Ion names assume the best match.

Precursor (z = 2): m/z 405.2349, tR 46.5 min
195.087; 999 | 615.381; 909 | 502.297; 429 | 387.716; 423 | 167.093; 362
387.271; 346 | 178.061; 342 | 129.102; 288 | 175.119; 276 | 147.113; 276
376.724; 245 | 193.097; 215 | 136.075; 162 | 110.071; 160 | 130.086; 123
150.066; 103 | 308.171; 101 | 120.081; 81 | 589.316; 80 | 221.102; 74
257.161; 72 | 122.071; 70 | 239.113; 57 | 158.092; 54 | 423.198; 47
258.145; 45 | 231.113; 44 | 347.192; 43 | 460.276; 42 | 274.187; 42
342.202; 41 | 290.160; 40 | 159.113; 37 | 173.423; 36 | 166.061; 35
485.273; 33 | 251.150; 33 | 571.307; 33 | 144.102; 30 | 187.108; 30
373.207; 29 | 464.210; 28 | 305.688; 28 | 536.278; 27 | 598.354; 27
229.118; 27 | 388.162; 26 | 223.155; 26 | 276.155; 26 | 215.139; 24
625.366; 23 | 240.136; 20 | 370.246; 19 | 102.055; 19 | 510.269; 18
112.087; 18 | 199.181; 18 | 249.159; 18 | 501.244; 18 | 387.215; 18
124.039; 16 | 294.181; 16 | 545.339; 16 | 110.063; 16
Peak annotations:
175.119 y1 +R
274.187 y2 +V
387.271 y3 +L
502.297 y4 +D
615.381 y5 +L
376.724 y6 2+ +H
195.087 b2 +GH
308.171 b3 +L
423.198 b4 +D
536.278 b5 +L
158.092 y1-NH3
257.161 y2-NH3
370.246 y3-NH3
485.273 y4-NH3
598.354 y5-NH3
290.160 b3-H2O
167.093 a2
223.155 internal HL-CO
229.118 internal LD
251.150 internal HL
342.202 internal LDL
110.071 imm. H
112.087 imm. R-NH3
Best candidate: GHLDLVR
Confidence: near certain, 99%
Mods: none
Molecular formula: C35H60N12O10
Theoretical neutral mass: 808.4555 Da
Mass error: -0.4 ppm
Explained intensity: 59%
Cleavages seen: 6 of 6
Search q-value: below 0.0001
Order not fixed by the main ion series: none

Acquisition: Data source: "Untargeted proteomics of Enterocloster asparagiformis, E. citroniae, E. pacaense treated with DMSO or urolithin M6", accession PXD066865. Conditions of this sample: material: cell lysate; treatment: vehicle (DMSO); time: 4 h. Proteins were proteolysed with trypsin. The peptides were measured on Orbitrap Fusion.